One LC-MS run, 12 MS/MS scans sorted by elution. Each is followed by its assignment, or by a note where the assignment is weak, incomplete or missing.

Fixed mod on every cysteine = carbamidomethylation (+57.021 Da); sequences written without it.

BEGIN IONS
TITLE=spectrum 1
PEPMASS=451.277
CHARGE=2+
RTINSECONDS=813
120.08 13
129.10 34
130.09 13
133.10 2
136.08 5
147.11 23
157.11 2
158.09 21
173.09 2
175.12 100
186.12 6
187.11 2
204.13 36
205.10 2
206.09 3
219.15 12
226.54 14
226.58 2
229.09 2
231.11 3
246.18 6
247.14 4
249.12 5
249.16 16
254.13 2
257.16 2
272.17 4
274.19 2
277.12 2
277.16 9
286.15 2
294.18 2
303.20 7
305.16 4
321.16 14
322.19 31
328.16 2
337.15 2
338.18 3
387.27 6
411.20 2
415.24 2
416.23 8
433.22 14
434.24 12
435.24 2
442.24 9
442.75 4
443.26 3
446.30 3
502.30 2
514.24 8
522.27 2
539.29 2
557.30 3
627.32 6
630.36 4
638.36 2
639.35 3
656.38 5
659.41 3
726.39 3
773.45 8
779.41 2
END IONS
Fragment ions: 147.11 (y1 +K), 246.18 (y2 +V), 446.30 (y4 +TV), 659.41 (y6 +NV), 773.45 (y7 +N), 557.30 (b5), 656.38 (b6 +V), 129.10 (y1-H2O), 130.09 (y1-NH3), 539.29 (b5-H2O), 638.36 (b6-H2O), 639.35 (b6-NH3)
Assignment: KNNVTVVK - good, 90%
Monoisotopic mass: 900.5393 Da | Explained intensity: 20% | Order not fixed by the main ion series: N3-V4

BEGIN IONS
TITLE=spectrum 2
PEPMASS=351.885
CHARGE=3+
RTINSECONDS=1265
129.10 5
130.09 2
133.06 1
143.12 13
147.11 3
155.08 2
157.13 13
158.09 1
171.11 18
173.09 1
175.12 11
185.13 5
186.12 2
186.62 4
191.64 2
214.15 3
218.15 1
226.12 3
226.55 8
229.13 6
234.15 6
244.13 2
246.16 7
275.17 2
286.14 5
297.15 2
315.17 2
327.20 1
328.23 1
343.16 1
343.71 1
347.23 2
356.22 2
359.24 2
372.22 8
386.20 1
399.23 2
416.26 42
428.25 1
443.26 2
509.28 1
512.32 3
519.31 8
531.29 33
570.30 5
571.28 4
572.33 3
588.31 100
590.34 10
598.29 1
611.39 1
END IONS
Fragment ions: no ion series assigned
Assignment: not identified
Some peaks fit a peptide that may have been co-isolated: LGDGIAR (2+), giving 171.11 (b2), 175.12 (y1), 246.16 (y2), 286.14 (b3), 343.16 (b4), 359.24 (y3), 416.26 (y4), 531.29 (y5), 588.31 (y6)

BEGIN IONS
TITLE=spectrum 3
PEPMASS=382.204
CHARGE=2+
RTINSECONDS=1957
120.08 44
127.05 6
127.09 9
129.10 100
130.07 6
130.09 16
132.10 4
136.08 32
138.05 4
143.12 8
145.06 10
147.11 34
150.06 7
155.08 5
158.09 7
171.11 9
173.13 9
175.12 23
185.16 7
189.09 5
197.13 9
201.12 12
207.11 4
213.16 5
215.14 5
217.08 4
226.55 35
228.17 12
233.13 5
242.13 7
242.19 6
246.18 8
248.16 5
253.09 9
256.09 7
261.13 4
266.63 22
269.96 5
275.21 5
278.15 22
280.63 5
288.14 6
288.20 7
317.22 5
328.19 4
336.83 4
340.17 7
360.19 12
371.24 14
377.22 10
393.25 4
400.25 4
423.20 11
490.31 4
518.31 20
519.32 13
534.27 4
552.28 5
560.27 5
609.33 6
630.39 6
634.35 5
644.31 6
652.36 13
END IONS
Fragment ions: no ion series assigned
Assignment: unassigned

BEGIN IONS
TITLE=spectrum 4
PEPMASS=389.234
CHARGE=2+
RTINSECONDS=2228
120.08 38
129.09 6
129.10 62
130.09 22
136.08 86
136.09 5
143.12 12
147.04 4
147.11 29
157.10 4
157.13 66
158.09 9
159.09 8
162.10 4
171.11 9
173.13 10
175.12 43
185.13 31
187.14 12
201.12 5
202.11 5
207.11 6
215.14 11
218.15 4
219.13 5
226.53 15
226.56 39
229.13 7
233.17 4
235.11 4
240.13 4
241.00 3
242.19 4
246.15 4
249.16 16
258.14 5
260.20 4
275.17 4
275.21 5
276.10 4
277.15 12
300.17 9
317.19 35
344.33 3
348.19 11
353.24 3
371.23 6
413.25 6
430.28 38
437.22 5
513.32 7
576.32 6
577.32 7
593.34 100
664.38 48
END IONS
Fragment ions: 175.12 (y1 +R), 246.15 (y2 +A), 317.19 (y3 +A), 430.28 (y4 +L), 593.34 (y5 +Y), 664.38 (y6 +A), 185.13 (b2 +LA), 348.19 (b3 +Y), 158.09 (y1-NH3), 229.13 (y2-NH3), 300.17 (y3-NH3), 413.25 (y4-NH3), 576.32 (y5-NH3), 157.13 (a2), 207.11 (int(AY-CO)), 235.11 (int(AY)), 249.16 (int(YL-CO)), 277.15 (int(YL)), 136.08 (immonium Y)
Assignment: LAYLAAR - firm, 98%
Monoisotopic mass: 776.4545 Da | Explained intensity: 59% | Order not fixed by the main ion series: none

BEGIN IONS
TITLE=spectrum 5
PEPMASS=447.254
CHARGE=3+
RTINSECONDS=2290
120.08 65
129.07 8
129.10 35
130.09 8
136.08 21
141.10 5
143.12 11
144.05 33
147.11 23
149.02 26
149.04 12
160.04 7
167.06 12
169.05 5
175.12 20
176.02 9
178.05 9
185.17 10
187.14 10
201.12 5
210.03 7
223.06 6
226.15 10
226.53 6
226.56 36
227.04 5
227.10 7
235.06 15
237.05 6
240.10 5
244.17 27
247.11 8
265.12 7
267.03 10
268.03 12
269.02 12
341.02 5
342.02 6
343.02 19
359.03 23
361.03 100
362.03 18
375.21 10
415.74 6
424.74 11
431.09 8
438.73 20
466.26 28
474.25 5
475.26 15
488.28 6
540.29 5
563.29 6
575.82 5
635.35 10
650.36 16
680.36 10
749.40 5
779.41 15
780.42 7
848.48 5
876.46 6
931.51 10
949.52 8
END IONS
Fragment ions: 147.11 (y1 +K), 244.17 (y2 +P), 749.40 (b7), 375.21 (b7^2), 848.48 (b8 +V), 424.74 (b8^2), 949.52 (b9 +T), 475.26 (b9^2), 129.10 (y1-H2O), 130.09 (y1-NH3), 226.15 (y2-H2O), 415.74 (b8-H2O^2), 931.51 (b9-H2O), 466.26 (b9-H2O^2), 540.29 (b10-NH3^2), 120.08 (immonium F)
Assignment: HGRPSLTVTFPK - good, 90%
Monoisotopic mass: 1338.7408 Da | Explained intensity: 30% | Order not fixed by the main ion series: H1-T7

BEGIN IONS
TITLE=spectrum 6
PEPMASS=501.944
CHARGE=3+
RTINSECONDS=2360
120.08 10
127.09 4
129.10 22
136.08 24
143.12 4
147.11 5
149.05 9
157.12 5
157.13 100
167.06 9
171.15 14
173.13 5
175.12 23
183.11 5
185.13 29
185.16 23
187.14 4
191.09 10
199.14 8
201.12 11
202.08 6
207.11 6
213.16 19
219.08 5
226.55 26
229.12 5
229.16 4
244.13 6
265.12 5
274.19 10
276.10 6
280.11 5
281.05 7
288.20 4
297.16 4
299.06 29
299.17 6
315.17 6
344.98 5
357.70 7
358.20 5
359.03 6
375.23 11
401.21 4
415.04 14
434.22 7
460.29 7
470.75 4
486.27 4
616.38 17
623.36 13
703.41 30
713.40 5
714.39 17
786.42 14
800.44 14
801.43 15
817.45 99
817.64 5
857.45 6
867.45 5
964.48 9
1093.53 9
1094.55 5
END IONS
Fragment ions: 175.12 (y1 +R), 714.39 (y6), 357.70 (y6^2), 401.21 (y7^2 +S), 964.48 (y8 +Y), 1093.53 (y9 +E), 213.16 (b2 +VI), 185.16 (a2), 136.08 (immonium Y)
Assignment: VIVVEYSPENAKR - firm, 99%
Monoisotopic mass: 1502.8093 Da | Explained intensity: 17% | Order not fixed by the main ion series: V1-I2, P8-K12
Likely interfering peptide: AINSLQSIR (2+), giving 185.13 (b2), 288.20 (y2), 299.17 (b3), 375.23 (y3), 703.41 (y6), 817.45 (y7)

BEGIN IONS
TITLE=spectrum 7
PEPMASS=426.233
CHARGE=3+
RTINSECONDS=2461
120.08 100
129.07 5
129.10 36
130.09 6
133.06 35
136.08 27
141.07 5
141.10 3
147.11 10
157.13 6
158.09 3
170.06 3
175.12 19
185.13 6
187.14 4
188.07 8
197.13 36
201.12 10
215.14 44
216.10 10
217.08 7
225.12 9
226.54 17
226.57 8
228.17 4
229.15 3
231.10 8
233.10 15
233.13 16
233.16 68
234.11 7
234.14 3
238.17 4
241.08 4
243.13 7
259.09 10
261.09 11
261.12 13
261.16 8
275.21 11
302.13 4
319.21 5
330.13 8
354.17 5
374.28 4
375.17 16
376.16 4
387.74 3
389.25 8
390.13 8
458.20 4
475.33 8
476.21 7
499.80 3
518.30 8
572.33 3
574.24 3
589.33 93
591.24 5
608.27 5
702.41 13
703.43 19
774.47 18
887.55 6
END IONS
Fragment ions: 147.11 (y1 +K), 275.21 (y2 +K), 374.28 (y3 +V), 475.33 (y4 +T), 238.17 (y4^2), 703.43 (y6 +LD), 774.47 (y7 +A), 387.74 (y7^2), 887.55 (y8 +I), 261.09 (b2 +ME), 390.13 (b3 +E), 129.10 (y1-H2O), 130.09 (y1-NH3), 499.80 (y9-H2O^2), 233.10 (a2)
Assignment: MEEIALDTVKK - good, 90%
Monoisotopic mass: 1275.6744 Da | Explained intensity: 18% | Order not fixed by the main ion series: M1-E2, L6-D7

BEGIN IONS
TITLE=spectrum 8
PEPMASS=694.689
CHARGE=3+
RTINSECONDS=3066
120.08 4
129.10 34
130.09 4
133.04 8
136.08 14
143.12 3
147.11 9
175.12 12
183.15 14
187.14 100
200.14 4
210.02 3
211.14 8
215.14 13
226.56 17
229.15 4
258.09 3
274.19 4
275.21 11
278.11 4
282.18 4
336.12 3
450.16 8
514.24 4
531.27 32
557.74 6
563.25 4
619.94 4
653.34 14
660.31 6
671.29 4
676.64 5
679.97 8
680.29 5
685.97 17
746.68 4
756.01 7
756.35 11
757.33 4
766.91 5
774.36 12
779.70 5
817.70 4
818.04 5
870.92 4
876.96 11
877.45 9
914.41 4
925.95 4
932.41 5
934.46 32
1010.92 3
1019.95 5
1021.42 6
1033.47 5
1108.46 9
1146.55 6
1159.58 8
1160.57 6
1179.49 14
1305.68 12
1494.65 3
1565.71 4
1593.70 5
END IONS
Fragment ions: 147.11 (y1 +K), 275.21 (y2 +K), 1305.68 (y11), 653.34 (y11^2), 766.91 (y13^2 +NI), 876.96 (y15^2 +GY), 934.46 (y16^2 +D), 215.14 (b2 +TI), 129.10 (y1-H2O), 130.09 (y1-NH3), 925.95 (y16-NH3^2), 187.14 (a2), 336.12 (int(DGY)), 450.16 (int(DGYN)), 120.08 (immonium F), 136.08 (immonium Y)
Assignment: TIDGYNIPEGRDEFTVKK - good, 90%
Monoisotopic mass: 2081.0429 Da | Explained intensity: 45% | Order not fixed by the main ion series: T1-I2, G4-Y5, N6-I7, P8-V16

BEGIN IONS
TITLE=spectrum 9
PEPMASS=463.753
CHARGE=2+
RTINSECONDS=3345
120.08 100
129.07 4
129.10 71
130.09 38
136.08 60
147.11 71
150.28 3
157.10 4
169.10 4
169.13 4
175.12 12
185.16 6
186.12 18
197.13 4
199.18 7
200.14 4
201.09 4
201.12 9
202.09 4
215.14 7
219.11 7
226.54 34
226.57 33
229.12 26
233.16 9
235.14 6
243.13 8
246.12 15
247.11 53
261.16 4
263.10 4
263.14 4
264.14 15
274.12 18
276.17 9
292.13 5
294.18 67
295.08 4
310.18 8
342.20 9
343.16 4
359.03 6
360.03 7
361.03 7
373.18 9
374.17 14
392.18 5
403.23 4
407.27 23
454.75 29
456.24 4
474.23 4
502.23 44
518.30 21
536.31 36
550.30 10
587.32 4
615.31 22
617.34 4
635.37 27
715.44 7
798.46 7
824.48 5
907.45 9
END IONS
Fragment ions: 147.11 (y1 +K), 294.18 (y2 +F), 407.27 (y3 +I), 536.31 (y4 +E), 635.37 (y5 +V), 292.13 (b2 +QY), 129.10 (y1-H2O), 130.09 (y1-NH3), 276.17 (y2-H2O), 518.30 (y4-H2O), 274.12 (b2-H2O), 373.18 (b3-H2O), 374.17 (b3-NH3), 502.23 (b4-H2O), 615.31 (b5-H2O), 264.14 (a2), 454.75 (precursor-H2O^2), 201.12 (int(VE-CO)), 215.14 (int(EI-CO)), 229.12 (int(VE)), 233.16 (int(IF-CO)), 235.14 (int(YV-CO)), 243.13 (int(EI)), 261.16 (int(IF)), 263.14 (int(YV)), 342.20 (int(VEI)), 392.18 (int(YVE)), 120.08 (immonium F), 136.08 (immonium Y)
Assignment: QYVEIFK - good, 95%
Monoisotopic mass: 925.4909 Da | Explained intensity: 71% | Order not fixed by the main ion series: Q1-Y2

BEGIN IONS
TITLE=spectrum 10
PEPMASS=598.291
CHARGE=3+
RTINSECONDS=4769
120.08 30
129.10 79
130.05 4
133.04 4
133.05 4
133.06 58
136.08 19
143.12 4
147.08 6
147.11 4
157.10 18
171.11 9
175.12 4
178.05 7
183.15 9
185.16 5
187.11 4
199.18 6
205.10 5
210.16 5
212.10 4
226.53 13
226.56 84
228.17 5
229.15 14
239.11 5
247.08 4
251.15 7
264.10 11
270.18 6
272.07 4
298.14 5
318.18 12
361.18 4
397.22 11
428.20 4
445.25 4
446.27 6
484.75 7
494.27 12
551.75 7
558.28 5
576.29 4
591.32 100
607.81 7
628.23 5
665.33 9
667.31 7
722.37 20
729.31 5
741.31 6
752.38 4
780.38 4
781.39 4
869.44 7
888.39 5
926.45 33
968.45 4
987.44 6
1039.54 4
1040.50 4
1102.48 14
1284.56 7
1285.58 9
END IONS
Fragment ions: no ion series assigned
Assignment: none found

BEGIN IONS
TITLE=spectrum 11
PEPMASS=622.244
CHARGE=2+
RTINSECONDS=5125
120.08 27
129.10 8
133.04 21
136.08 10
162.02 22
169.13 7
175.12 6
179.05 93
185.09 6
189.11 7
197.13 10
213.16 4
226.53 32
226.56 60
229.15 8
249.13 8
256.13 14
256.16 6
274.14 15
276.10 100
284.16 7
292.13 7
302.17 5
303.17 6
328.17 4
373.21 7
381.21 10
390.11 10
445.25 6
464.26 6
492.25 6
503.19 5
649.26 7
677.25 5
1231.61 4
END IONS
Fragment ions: no ion series assigned
Assignment: unknown

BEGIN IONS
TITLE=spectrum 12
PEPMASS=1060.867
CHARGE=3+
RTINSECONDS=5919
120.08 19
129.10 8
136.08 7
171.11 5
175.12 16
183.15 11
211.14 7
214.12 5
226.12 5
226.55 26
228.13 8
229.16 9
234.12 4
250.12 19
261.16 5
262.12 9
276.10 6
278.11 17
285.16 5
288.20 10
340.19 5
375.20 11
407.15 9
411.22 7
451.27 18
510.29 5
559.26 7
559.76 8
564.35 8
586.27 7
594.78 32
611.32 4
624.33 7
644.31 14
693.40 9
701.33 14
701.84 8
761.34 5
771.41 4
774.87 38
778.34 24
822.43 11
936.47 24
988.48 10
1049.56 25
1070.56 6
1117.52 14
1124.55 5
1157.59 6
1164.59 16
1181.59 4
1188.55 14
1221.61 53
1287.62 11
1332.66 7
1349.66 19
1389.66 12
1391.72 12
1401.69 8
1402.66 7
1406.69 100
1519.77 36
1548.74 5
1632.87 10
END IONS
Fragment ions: 175.12 (y1 +R), 288.20 (y2 +L), 451.27 (y3 +Y), 564.35 (y4 +I), 693.40 (y5 +E), 822.43 (y6 +E), 936.47 (y7 +N), 1049.56 (y8 +I), 1164.59 (y9 +D), 1221.61 (y10 +G), 611.32 (y10^2), 1349.66 (y11 +Q), 1406.69 (y12 +G), 1519.77 (y13 +I), 1632.87 (y14 +L), 278.11 (b2 +NY), 407.15 (b3 +E), 778.34 (b6 +NKE), 988.48 (b8 +PI), 1117.52 (b9 +E), 559.26 (b9^2), 1188.55 (b10 +A), 594.78 (b10^2), 1287.62 (b11 +V), 644.31 (b11^2), 701.33 (b12^2 +N), 1548.74 (b13 +F), 774.87 (b13^2), 1389.66 (y12-NH3), 586.27 (b10-NH3^2), 250.12 (a2), 171.11 (int(AV)), 183.15 (int(PI-CO)), 211.14 (int(PI)), 214.12 (int(VN)), 228.13 (int(IN)), 234.12 (int(NF-CO)), 261.16 (int(FL)), 262.12 (int(NF)), 285.16 (int(AVN)), 340.19 (int(EPI)), 375.20 (int(NFL)), 411.22 (int(PIEA)), 120.08 (immonium F), 136.08 (immonium Y), 559.76 (b9^2 isotope)
Assignment: NYENKEPIEAVNFLIGQGDINEEIYLR - firm, 99%
Monoisotopic mass: 3179.5775 Da | Explained intensity: 84% | Order not fixed by the main ion series: N1-Y2, N4-E6, P7-I8

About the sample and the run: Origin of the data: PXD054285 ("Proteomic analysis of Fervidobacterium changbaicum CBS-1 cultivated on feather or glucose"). Source organism: Fervidobacterium changbaicum. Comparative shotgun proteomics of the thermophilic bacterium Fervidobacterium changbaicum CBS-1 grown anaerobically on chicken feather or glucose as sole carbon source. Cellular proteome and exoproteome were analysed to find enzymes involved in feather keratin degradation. The sample: strain: CBS-1; genome: CP026721. Proteolysis was carried out with trypsin. Instrument: Orbitrap Exploris 480.